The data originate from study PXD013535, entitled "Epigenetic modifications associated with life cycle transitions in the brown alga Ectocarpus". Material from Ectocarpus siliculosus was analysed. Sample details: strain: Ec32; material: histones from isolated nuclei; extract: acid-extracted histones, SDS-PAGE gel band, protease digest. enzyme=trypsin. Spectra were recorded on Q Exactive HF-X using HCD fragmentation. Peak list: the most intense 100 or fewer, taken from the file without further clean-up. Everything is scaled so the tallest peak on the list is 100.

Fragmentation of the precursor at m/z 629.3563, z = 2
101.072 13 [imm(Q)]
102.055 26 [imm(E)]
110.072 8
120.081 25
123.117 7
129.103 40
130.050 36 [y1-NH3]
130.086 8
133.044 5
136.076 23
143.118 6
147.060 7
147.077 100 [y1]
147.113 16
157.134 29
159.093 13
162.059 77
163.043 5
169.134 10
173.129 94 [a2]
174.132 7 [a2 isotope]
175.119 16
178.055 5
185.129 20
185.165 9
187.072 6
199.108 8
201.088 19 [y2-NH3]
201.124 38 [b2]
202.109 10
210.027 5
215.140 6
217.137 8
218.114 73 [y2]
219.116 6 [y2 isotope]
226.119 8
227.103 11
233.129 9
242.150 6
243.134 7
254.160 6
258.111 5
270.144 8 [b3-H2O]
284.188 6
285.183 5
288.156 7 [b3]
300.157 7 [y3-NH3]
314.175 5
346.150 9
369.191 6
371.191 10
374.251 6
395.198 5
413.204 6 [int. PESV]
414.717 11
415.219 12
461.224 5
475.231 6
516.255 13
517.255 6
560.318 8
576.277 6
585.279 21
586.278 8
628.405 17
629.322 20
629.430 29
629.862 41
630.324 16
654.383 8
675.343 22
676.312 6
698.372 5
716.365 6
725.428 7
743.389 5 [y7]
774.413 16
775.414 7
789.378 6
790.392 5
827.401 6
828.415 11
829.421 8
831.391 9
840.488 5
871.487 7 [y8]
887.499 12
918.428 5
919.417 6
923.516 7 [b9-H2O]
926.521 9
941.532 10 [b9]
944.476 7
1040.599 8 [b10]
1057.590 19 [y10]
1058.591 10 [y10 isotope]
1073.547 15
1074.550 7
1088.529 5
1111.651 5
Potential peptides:
* TVSVKLPESVAQ (99%)
Mods: none
Precursor error: +0.3 ppm
From protein: Phosphoribulokinase (PRK, D8LBI0)
Order taken from the database: T1-V2, L6-S9